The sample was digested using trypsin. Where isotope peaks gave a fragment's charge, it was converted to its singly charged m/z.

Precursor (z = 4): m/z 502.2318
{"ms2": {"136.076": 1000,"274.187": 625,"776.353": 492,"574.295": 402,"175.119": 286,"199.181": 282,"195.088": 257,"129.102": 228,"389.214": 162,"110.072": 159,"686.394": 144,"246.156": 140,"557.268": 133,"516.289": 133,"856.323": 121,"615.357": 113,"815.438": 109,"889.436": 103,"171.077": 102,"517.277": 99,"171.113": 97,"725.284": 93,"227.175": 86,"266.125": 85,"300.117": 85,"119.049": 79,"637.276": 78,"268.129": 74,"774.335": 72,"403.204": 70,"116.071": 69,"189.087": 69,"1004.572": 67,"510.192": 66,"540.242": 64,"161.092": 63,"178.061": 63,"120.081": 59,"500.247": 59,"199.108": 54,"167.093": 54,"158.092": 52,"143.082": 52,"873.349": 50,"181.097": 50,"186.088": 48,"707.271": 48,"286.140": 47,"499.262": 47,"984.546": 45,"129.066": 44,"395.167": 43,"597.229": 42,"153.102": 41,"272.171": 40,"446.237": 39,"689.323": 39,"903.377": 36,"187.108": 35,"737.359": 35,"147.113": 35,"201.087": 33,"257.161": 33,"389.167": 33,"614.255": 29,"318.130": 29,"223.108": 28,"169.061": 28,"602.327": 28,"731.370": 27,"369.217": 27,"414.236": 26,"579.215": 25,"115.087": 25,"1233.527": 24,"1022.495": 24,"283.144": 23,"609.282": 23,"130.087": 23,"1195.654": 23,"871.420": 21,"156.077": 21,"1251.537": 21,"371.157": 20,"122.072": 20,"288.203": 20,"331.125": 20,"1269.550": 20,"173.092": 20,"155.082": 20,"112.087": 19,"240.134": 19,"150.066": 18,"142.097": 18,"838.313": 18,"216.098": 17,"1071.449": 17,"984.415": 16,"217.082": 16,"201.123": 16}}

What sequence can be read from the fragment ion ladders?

The neutral mass is 2004.898 Da for the 4+ precursor at m/z 502.2318.

y series, C-terminal residue first, counted from water plus a proton (19.018):
y1 175.119: +156.101 = R
y2 274.187: +99.068 = V
y3 389.214: +115.027 = D
y4 517.277: +128.063 = Q
y5 574.295: +57.018 = G
y6 737.359: +163.064 = Y
y? 1022.495: +285.136 = tentatively E + R, or V + W, order unknown
Interval from the last y ion to the full peptide (MH+): 983.41 = a stretch that the mass alone does not identify

The b series is read from the N-terminus and starts from a proton (1.007):
b2 195.088: +194.081 = tentatively G + H, order unknown
b3 266.125: +71.037 = A
b4 395.167: +129.042 = E
b5 510.192: +115.025 = D
b6 597.229: +87.037 = S
b7 725.284: +128.055 = Q
b8 856.323: +131.039 = M
b9 984.415: +128.092 = K
b? 1269.550: +285.135 = tentatively E + R, or V + W, order unknown

Putting the steps together: [194.081 Da]AEDSQMK[285.135 Da]YGQDVR. This is not a full sequence.

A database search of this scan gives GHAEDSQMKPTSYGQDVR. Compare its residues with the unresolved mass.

GH accounts for the 194.081 gap (calc. 194.080).
PTS accounts for the 285.135 gap (calc. 285.132).
Total: 2004.896 Da calculated, 2004.898 Da from the precursor.

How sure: near certain
Peaks accounted for: 110.072 -> imm H; 112.087 -> imm R-17; 136.076 -> imm Y; 158.092 -> y1-17; 161.092 -> int. TS-28; 167.093 -> a2; 171.077 -> int. TS-18; 171.113 -> int. PT-28; 173.092 -> int. AE-28; 175.119 -> y1; 181.097 -> int. PT-18; 186.088 -> int. GQ; 189.087 -> int. TS; 195.088 -> b2; 199.108 -> int. PT; 201.087 -> int. AE; 216.098 -> int. SQ; 257.161 -> y2-17; 266.125 -> b3; 268.129 -> int. PTS-18; 274.187 -> y2; 286.140 -> int. PTS; 331.125 -> int. DSQ; 389.214 -> y3; 395.167 -> b4; 414.236 -> int. KPTS; 499.262 -> y4-18; 500.247 -> y4-17; 510.192 -> b5; 517.277 -> y4; 557.268 -> y5-17; 574.295 -> y5; 579.215 -> b6-18; 597.229 -> b6; 707.271 -> b7-18; 725.284 -> b7; 737.359 -> y6; 838.313 -> b8-18; 856.323 -> b8; 984.415 -> b9; 1022.495 -> y9; 1251.537 -> b12-18; 1269.550 -> b12